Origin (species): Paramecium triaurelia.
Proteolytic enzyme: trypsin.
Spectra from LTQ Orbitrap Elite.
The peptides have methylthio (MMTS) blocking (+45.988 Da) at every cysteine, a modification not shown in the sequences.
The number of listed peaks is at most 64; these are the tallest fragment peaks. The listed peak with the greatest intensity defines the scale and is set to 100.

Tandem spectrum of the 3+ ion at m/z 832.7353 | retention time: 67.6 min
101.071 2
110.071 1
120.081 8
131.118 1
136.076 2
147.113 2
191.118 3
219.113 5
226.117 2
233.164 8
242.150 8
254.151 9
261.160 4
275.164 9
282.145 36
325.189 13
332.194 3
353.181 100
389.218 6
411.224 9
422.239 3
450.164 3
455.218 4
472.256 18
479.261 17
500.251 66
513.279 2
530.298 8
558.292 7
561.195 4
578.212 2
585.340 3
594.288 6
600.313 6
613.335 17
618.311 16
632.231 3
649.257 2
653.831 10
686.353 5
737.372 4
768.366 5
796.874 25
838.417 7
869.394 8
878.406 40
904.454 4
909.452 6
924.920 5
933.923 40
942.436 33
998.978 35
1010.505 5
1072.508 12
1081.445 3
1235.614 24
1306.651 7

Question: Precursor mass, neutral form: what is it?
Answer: M = (m/z − 1.00728) × 3 = 2495.184 Da.

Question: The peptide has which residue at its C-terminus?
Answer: Lysine (K)

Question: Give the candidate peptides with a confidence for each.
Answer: [-17.0265]-QAVAFIQYGNDAPQTATHSTQHK
Match confidence: 99%
Alternative assignments: none

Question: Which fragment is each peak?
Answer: y1 147.11; y4 513.28; y5 600.31; y6 737.37; y7 838.42; y8 909.45; y9 1010.51; y11 1235.61; y11++ 618.31; y12 1306.65; y12++ 653.83; y14++ 768.37; y15++ 796.87; y16++ 878.41; y17++ 942.44; y18++ 998.98; y19++ 1072.51; b3 282.15; b4 353.18; b5 500.25; b6 613.34; b8 904.45; y16-H2O++ 869.39; y17-NH3++ 933.92; a3 254.15; a4 325.19; a5 472.26; a6 585.34; int(AF-CO) 191.12; int(AF) 219.11; int(PQ) 226.12; int(FI-CO) 233.16; int(IQ) 242.15; int(FI) 261.16; int(FIQ) 389.22; int(YGND) 450.16; immonium Q 101.07; immonium H 110.07; immonium F 120.08; immonium Y 136.08

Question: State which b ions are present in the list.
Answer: b3, b4, b5, b6 and b8.

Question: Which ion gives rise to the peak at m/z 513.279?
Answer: m/z 513.279 is y4: the last 4 residues (TQHK), charge 1+.

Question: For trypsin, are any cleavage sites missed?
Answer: None.